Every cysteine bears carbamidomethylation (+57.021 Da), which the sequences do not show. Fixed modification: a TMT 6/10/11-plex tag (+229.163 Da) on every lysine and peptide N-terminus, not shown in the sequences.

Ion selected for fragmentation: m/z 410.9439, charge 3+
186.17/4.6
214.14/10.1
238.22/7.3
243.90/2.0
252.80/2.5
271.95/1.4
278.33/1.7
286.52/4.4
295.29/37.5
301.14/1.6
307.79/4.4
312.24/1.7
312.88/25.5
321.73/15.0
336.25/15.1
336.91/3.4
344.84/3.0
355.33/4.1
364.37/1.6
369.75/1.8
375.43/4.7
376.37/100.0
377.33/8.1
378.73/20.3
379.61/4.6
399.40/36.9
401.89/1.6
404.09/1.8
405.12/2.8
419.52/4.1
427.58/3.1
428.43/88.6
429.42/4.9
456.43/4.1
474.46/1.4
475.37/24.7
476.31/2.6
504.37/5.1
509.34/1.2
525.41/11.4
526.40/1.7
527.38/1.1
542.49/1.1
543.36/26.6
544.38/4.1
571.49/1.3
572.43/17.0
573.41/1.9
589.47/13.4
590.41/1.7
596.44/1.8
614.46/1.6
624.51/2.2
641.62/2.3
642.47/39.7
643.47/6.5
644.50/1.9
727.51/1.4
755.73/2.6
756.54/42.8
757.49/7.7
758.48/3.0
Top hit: ILSVNVK (confidence 98%)
Calculated monoisotopic mass: 1229.8113 Da
Mass error: -1.2 ppm
Share of listed intensity explained: 76%
Bond coverage: 5 of 6
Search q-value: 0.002
Measured neutral mass: 1229.810 Da
Residues the ladder does not order: I1-L2
Ion assignments:
- y2^2+, 238.22
- y3^2+, 295.29
- b4-H2O^2+, 312.88
- b4^2+, 321.73
- y4^2+, 344.84
- y1, 376.37
- y1 iso1, 377.33
- b5^2+, 378.73
- a2 or b6^2+, 428.43
- b2, 456.43
- y2, 475.37
- y2 iso1, 476.31
- b3-H2O, 525.41
- b3-H2O iso1, 526.40
- b3, 543.36
- b3 iso1, 544.38
- y3-NH3, 572.43
- y3-NH3 iso1, 573.41
- y3, 589.47
- y3 iso1, 590.41
- b4-H2O, 624.51
- b4, 642.47
- b4 iso1, 643.47
- b5, 756.54

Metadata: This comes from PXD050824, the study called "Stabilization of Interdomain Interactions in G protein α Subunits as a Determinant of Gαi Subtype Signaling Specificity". The sample was taken from Homo sapiens. Proteins were digested with trypsin. Instrument: Orbitrap Fusion (fragmentation by CID). Fragment masses are of low resolution, good to about 0.5 m/z.